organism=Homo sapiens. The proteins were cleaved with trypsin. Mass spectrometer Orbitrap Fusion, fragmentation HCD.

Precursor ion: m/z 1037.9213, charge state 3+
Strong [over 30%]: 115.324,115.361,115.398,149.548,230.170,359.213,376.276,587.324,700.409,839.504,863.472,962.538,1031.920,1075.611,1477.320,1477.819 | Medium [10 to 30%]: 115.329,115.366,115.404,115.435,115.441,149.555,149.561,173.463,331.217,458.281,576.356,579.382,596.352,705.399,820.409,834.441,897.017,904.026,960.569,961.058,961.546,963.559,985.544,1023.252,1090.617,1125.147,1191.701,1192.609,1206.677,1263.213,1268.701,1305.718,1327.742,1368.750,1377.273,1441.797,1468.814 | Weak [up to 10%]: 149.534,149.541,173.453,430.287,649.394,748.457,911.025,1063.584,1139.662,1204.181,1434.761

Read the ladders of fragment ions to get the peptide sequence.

The precursor ion (m/z 1037.9213, charge 3+) has a neutral mass of 3110.742 Da.

Take water plus a proton (19.018) as the start and read the y series from the C-terminus:
y1 376.276: +357.258 = K(+229.16)
y3 576.356: +200.080 = maybe A + E; order not shown
y4 705.399: +129.043 = E
y5 834.441: +129.042 = E
y6 1191.701: +357.260 = K(+229.16)
Subtracting the last y ion from MH+: 1920.05 = an unassigned stretch

The b ladder begins at 1.007 (a proton) and is read from the N-terminus:
b1 359.213: +358.206 = E with the terminal +229.16
b2 458.281: +99.068 = V
b3 587.324: +129.043 = E
b4 700.409: +113.085 = L/I
b5 863.472: +163.063 = Y
b6 962.538: +99.066 = V
b7 1063.584: +101.046 = T
b9 1305.718: +242.134 = maybe E + L/I; order not shown
b10 1434.761: +129.043 = E

Across the two ladders, b 1434.761 to the complement of y 1191.701: 486.29 = maybe E + K(+229.16); order not shown

Partial sequence: [+229.1629]-EVELYVT[gap 242.134]E[gap 486.29]K[+229.1629]EE[gap 200.080]K[+229.1629]. Any L could be I.

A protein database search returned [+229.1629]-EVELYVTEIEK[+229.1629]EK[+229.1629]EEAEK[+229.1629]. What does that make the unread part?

242.134 Da is EI, whose residues add up to 242.127.
486.29 Da is K[+229.1629]E, whose residues add up to 486.300.
200.080 Da is AE, whose residues add up to 200.080.
Calculated mass 3110.741 Da; observed 3110.742 Da.

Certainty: very high, 99%
Interpreted peaks: 230.170 (intact tag), 331.217 (a_1), 359.213 (b_1), 376.276 (y_1), 430.287 (a_2), 458.281 (b_2), 576.356 (y_3), 587.324 (b_3), 596.352 (y_6++), 700.409 (b_4), 705.399 (y_4), 834.441 (y_5), 839.504 (y_8++), 863.472 (b_5), 904.026 (y_9++), 960.569 (y_10++), 962.538 (b_6), 1031.920 (parent-H2O+++), 1063.584 (b_7), 1075.611 (y_12++), 1125.147 (y_13++), 1139.662 (b_13++), 1191.701 (y_6), 1204.181 (b_14++), 1206.677 (y_14++), 1263.213 (y_15++), 1268.701 (b_15++), 1305.718 (b_9), 1327.742 (y_16++), 1368.750 (b_17++), 1377.273 (y_17++), 1434.761 (b_10)